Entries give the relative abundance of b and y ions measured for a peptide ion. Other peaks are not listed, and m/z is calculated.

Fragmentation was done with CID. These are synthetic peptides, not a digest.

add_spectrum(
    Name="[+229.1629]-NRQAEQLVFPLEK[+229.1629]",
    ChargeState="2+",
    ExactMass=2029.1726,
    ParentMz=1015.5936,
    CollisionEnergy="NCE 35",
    mz_array=[344.213, 376.276, 478.759, 500.314, 505.318, 535.301, 584.835, 618.402, 628.373, 658.370, 699.410, 706.896, 715.455, 763.438, 828.453, 843.991, 862.524, 956.511, 961.592, 1069.595, 1074.676, 1168.664, 1202.735, 1315.732, 1331.777, 1402.814, 1412.785, 1525.869, 1530.873, 1654.911],
    intensity_array=[2, 23, 2, 5, 14, 4, 1, 5, 3, 8, 6, 3, 100, 2, 44, 3, 66, 9, 15, 13, 9, 49, 13, 61, 4, 2, 1, 6, 4, 23],
    label=["b1", "y1", "b6++", "b2", "y2", "b7++", "b8++", "y3", "b3", "b9++", "b4", "b10++", "y4", "b11++", "b5", "y12++", "y5", "b6", "y6", "b7", "y7", "b8", "y8", "b9", "y9", "y10", "b10", "b11", "y11", "b12"]
)

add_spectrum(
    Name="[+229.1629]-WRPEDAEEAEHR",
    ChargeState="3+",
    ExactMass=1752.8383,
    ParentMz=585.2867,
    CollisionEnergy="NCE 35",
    mz_array=[175.119, 286.679, 312.178, 385.675, 399.727, 416.250, 421.194, 441.220, 457.240, 478.707, 492.759, 512.258, 543.228, 557.280, 572.351, 621.801, 641.300, 657.320, 669.403, 721.841, 770.343, 790.371, 841.380, 913.473, 956.407, 1442.675],
    intensity_array=[6, 3, 26, 4, 9, 1, 10, 2, 46, 4, 5, 8, 5, 20, 11, 13, 5, 15, 1, 100, 3, 22, 15, 1, 2, 2],
    label=["y1", "b2++", "y2", "y6++", "b4++", "b1", "y7++", "y3", "b5++", "y8++", "b6++", "y4", "y9++", "b7++", "b2", "b8++", "y5", "b9++", "b3", "b10++", "y6", "b11++", "y7", "b5", "y8", "b10"]
)

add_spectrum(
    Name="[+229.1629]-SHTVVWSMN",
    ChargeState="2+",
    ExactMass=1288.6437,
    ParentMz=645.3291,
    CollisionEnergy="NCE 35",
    mz_array=[264.101, 327.692, 351.133, 377.226, 454.261, 470.266, 487.232, 513.782, 537.213, 555.309, 579.302, 636.281, 654.377, 735.349, 753.446, 836.397, 939.525, 1026.557],
    intensity_array=[14, 7, 14, 22, 5, 43, 2, 95, 48, 10, 21, 81, 31, 3, 100, 2, 55, 14],
    label=["y2", "b4++", "y3", "b5++", "b2", "b6++", "y8++", "b7++", "y4", "b3", "b8++", "y5", "b4", "y6", "b5", "y7", "b6", "b7"]
)

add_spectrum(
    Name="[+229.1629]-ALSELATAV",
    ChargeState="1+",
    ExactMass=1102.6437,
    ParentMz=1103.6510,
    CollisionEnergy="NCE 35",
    mz_array=[414.291, 501.323, 630.366, 743.450, 814.487, 915.535, 986.572],
    intensity_array=[8, 9, 43, 65, 100, 92, 69],
    label=["b2", "b3", "b4", "b5", "b6", "b7", "b8"]
)

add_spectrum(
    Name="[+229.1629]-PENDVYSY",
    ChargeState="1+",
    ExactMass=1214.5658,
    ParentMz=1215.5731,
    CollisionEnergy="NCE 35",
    mz_array=[456.266, 570.308, 685.335, 784.404, 947.467, 1034.499],
    intensity_array=[10, 8, 100, 50, 59, 33],
    label=["b2", "b3", "b4", "b5", "b6", "b7"]
)

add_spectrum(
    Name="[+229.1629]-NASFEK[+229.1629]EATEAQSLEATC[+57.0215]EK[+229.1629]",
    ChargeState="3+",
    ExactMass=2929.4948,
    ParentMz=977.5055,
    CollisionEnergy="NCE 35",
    mz_array=[344.213, 376.276, 415.250, 502.282, 505.318, 568.329, 632.851, 647.829, 649.351, 665.349, 668.369, 683.348, 718.893, 747.869, 766.397, 778.393, 783.414, 798.393, 818.933, 837.434, 882.962, 898.433, 926.478, 966.476, 983.020, 1047.541, 1077.062, 1079.560, 1083.060, 1133.584, 1135.651, 1141.583, 1166.592, 1213.599, 1215.117, 1258.633, 1264.694, 1278.120, 1294.152, 1294.651, 1335.731, 1365.688, 1436.779, 1494.731, 1565.821, 1595.778, 1636.858, 1666.816, 1764.917, 1795.858],
    intensity_array=[6, 17, 5, 6, 10, 7, 20, 3, 4, 27, 26, 2, 24, 1, 45, 16, 94, 1, 67, 59, 100, 2, 63, 30, 10, 87, 17, 23, 48, 22, 5, 6, 41, 6, 7, 11, 7, 17, 6, 24, 4, 21, 3, 5, 5, 4, 3, 4, 1, 2],
    label=["b1", "y1", "b2", "b3", "y2", "b6++", "b7++", "y9++", "b4", "y3", "b8++", "y10++", "b9++", "y11++", "y4", "b5", "b10++", "y12++", "b11++", "y5", "b12++", "y14++", "b13++", "y6", "b14++", "b15++", "y15++", "y7", "b16++", "b17++", "b6", "y16++", "y8", "b18++", "y17++", "y18++", "b7", "b19++", "y19++", "y9", "b8", "y10", "b9", "y11", "b10", "y12", "b11", "y13", "b12", "y14"]
)

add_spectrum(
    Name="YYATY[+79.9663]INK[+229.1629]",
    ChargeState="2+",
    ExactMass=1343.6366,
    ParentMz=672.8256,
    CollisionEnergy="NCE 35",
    mz_array=[327.134, 376.276, 398.171, 423.720, 474.244, 490.319, 499.219, 509.762, 591.294, 603.403, 742.248, 846.432, 855.332, 947.480, 969.375, 1018.517],
    intensity_array=[38, 40, 31, 2, 41, 91, 12, 100, 20, 91, 28, 48, 31, 85, 15, 52],
    label=["b2", "y1", "b3", "y4++", "y5++", "y2", "b4", "y6++", "y7++", "y3", "b5", "y4", "b6", "y5", "b7", "y6"]
)

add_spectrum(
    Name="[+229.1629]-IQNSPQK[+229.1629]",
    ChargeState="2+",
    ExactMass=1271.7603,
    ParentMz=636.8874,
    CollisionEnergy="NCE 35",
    mz_array=[343.254, 344.713, 376.276, 465.764, 471.313, 504.334, 585.356, 601.387, 672.388, 688.419, 769.441, 802.462, 897.499, 930.521],
    intensity_array=[43, 3, 38, 5, 37, 9, 43, 100, 56, 41, 3, 40, 20, 49],
    label=["b1", "y4++", "y1", "y6++", "b2", "y2", "b3", "y3", "b4", "y4", "b5", "y5", "b6", "y6"]
)